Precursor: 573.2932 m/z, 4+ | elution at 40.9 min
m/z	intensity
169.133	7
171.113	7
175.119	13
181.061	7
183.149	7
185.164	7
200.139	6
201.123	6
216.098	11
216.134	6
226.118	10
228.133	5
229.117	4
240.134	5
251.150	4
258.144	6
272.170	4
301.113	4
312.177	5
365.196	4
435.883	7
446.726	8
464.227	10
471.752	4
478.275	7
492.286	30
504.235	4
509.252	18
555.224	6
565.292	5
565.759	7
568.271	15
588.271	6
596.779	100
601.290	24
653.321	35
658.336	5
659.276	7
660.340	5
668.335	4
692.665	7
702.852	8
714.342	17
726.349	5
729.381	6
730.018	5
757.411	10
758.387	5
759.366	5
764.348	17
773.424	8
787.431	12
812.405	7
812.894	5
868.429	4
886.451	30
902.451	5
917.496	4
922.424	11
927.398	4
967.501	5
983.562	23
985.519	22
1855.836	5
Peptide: LGTEKEVEVIGGADKYHSVCR
Match probability: 0.99
PTMs: none
Calculated mass: 2289.1423 Da
Backbone bonds with an ion: 14 of 20
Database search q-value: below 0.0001
Source protein: Thymidine kinase, cytosolic (TK1, P04183)
Taxon: Homo sapiens
Observed mass: 2289.144 Da
Stretches of unproven order: T3-E6, G12-A13, S18-C20
Ions assigned: 175.119 = y1, 464.227 = y4, 601.290 = y5, 764.348 = y6, 446.726 = y7²⁺, 504.235 = y8²⁺, 568.271 = y10²⁺, 596.779 = y11²⁺, 653.321 = y12²⁺, 435.883 = y12³⁺, 702.852 = y13²⁺, 726.349 = y20³⁺, 171.113 = b2, 658.336 = b6, 757.411 = b7, 886.451 = b8, 985.519 = b9, 588.271 = y11-NH3²⁺, 868.429 = b8-H2O, 967.501 = b9-H2O, 201.123 = internal EV-CO, 228.133 = internal IGG, 229.117 = internal EV, 240.134 = internal EK-H2O, 258.144 = internal EK, 301.113 = internal GGAD

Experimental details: Organism: Homo sapiens. Experimental condition: strain: HEK293; material: cell lysate; extract: GFP-Trap affinity pull-down. The proteins had been digested by trypsin. How were the spectra acquired? On Q Exactive HF-X, using HCD.